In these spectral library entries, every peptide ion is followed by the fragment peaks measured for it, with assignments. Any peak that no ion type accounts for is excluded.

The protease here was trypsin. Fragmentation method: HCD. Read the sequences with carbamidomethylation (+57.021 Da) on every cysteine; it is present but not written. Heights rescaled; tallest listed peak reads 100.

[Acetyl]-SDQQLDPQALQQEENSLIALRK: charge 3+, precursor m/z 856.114
226.118 8 internal-PQ
227.066 18 b2-H2O
242.150 3 internal-QL
244.092 28 internal-DQ
245.076 4 b2
257.124 5 internal-QQ
297.155 8 internal-PQA
303.214 5 y2
341.145 3 internal-DPQ
355.124 21 b3-H2O
357.176 4 internal-QLD
372.151 9 internal-DQQ
373.135 13 b3
410.240 5 internal-PQAL
412.182 7 internal-DPQA
416.297 4 y3
483.183 6 b4-H2O
484.167 4 b4-NH3
487.335 18 y4
501.194 18 b4
538.298 3 internal-PQALQ
600.419 5 y5
614.277 6 b5
713.504 3 y6
714.894 4 y12^2
771.435 4 y13^2
800.534 4 y7
806.954 7 y14^2
870.983 3 y15^2
871.484 5 y15^2 iso1
910.502 3 y16-H2O^2
910.999 12 y16-NH3^2
914.576 6 y8
919.509 100 y16^2
968.511 4 y17-NH3^2
977.022 27 y17^2
1033.564 21 y18^2
1043.619 8 y9
1088.586 3 y19-H2O^2
1089.082 7 y19-NH3^2
1097.593 5 y19^2
1172.660 12 y10
1283.696 3 y11-NH3
1300.718 16 y11
1411.753 5 y12-NH3
1428.776 18 y12
1541.859 9 y13
1612.894 9 y14
Reliability: strong

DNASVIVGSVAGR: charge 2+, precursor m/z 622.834
175.119 35 y1
230.077 36 b2
240.134 33 internal-ASV-H2O
258.145 15 internal-ASV
301.114 21 b3
370.136 30 b4-H2O
469.204 26 b5-H2O
546.299 67 y6
645.368 72 y7
758.452 100 y8
857.520 37 y9
944.552 39 y10
Reliability: very strong

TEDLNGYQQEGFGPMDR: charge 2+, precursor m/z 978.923
175.119 26 y1
203.102 14 a2
228.134 7 internal-LN
231.097 30 b2
290.146 15 y2
292.128 8 internal-YQ
328.112 8 b3-H2O
346.124 73 b3
459.208 9 b4
518.238 30 y4
556.225 10 b5-NH3
573.248 10 b5
575.260 70 y5
613.247 11 b6-NH3
630.270 9 b6
722.326 19 y6
775.323 9 b7-H2O
776.315 8 b7-NH3
779.350 74 y7
908.392 59 y8
1019.422 19 y9-NH3
1036.448 76 y9
1146.496 19 y10-H2O
1147.483 32 y10-NH3
1164.507 89 y10
1327.568 43 y11
1367.577 11 y12-NH3
1384.591 100 y12
1481.602 13 y13-NH3
1498.633 73 y13
1726.735 18 y15
Reliability: very strong